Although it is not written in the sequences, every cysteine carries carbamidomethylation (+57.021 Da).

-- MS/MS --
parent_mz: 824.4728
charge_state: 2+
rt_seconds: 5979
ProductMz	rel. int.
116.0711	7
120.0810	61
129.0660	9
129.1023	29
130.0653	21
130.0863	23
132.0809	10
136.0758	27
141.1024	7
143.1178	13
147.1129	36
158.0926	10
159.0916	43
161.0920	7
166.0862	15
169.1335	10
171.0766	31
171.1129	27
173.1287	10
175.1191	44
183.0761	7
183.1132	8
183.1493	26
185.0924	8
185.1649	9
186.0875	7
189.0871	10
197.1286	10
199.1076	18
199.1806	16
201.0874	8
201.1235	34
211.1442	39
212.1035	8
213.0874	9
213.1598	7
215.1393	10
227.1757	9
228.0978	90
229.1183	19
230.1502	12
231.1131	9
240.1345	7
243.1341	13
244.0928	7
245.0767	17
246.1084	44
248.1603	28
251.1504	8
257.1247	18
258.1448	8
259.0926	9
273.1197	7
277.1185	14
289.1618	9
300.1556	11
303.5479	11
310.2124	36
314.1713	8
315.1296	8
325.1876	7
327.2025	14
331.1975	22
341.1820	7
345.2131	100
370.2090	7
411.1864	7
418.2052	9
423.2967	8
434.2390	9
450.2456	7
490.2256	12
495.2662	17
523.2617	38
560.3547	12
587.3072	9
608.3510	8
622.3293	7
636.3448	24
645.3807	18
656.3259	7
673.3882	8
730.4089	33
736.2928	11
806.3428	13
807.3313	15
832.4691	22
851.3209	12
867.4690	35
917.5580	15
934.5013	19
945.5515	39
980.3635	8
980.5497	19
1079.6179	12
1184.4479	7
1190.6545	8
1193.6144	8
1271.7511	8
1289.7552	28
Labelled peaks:
ion	m/z
y1 +K	147.1129
y2 +T	248.1603
y3 +P	345.2131
y7	673.3882
y8 +G	730.4089
y9 +H	867.4690
y9^2+	434.2390
y10 +L	980.5497
y11 +V	1079.6179
y13 +PL	1289.7552
y13^2+	645.3807
b2 +ST	189.0871
b3 +G	246.1084
b13	1190.6545
y1-18	129.1023
y1-17	130.0863
y2-18	230.1502
y3-18	327.2025
y13-18	1271.7511
b2-18	171.0766
b3-18	228.0978
b4-18	341.1820
a2	161.0920
int GGTG	273.1197
int PLV	310.2124
int LPLV	423.2967
int PLVLH	560.3547
Proposed peptide: STGLPLVLHGGTGIPTK
Estimated confidence: confident
Mods: none | Elemental formula: C74H126N20O22 | Mass error: -2.7 ppm | Explained intensity: 39% | Bond coverage: 12 of 16 | Protein: Fructose-bisphosphate aldolase (fba, P67477) | Location: 201-217 | Species: Staphylococcus aureus | Measured neutral mass: 1646.931 Da | Specificity: one end was not made by the enzyme

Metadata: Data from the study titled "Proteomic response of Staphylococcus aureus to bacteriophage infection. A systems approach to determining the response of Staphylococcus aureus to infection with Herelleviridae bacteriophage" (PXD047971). Source organism: Staphylococcus aureus. Recorded for this sample: strain: SA191REV (sequence type 239); material: cells; medium: LB. The proteins underwent trypsin digestion. Acquisition was done on Q Exactive HF.